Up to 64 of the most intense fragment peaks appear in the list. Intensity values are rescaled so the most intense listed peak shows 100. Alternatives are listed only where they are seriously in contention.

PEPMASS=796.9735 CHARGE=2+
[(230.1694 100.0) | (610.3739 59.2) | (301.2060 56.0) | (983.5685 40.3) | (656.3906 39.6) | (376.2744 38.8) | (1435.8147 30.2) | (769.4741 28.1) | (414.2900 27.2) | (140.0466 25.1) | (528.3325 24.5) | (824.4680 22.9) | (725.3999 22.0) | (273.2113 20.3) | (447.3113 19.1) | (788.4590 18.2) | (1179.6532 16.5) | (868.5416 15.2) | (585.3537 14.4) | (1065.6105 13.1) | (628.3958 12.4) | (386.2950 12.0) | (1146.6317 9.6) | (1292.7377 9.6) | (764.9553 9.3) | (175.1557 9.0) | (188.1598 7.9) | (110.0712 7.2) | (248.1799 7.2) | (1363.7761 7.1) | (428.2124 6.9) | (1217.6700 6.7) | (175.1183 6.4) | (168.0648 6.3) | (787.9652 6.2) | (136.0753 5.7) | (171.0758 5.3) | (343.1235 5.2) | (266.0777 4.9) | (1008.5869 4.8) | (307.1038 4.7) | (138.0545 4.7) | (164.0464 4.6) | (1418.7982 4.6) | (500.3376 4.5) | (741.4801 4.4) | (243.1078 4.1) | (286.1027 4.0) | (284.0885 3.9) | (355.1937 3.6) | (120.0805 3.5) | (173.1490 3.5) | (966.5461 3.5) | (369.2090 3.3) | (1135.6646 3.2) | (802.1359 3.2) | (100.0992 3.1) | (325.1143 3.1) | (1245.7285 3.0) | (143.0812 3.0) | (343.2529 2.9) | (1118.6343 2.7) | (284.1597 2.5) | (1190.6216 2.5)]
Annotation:
230.1694 → cleaved tag
610.3739 → y3
301.2060 → b1
983.5685 → b8
656.3906 → b5
376.2744 → y1
769.4741 → b6
414.2900 → b2
528.3325 → b3
824.4680 → y5
725.3999 → y4
273.2113 → a1
447.3113 → y2
788.4590 → precursor-NH3²⁺
1179.6532 → y9
868.5416 → b7
585.3537 → b4
1065.6105 → y8
628.3958 → a5
386.2950 → a2
1146.6317 → b9
1292.7377 → y10
1217.6700 → b10
787.9652 → precursor-H2O²⁺
136.0753 → imm(Y)
1008.5869 → y7
500.3376 → a3
741.4801 → a6
243.1078 → int NGA
966.5461 → b8-NH3
1118.6343 → a9
Suggested sequence: [TMT6plex]-AINGAIVDYAK[TMT6plex] [very high, 99%]
Elemental formula: C67[13C]8H123N15[15N]2O20
Calculated mass: 1591.9339 Da
Mass error: -0.9 ppm
Share of listed intensity explained: 76%
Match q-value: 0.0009
Source protein: Metalloendopeptidase (NEMVEDRAFT_v1g157638, A7REP7)
Protein positions: 44-54
Species: Nematostella vectensis
Neutral mass: 1591.932 Da
Cleavage: one end was not made by the enzyme

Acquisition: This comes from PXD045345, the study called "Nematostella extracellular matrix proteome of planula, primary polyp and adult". The sample was taken from Nematostella vectensis. Recorded for this sample: material: decellularized mesoglea (extracellular matrix). Enzymatic digestion was performed using trypsin. Analysis was carried out on Q Exactive.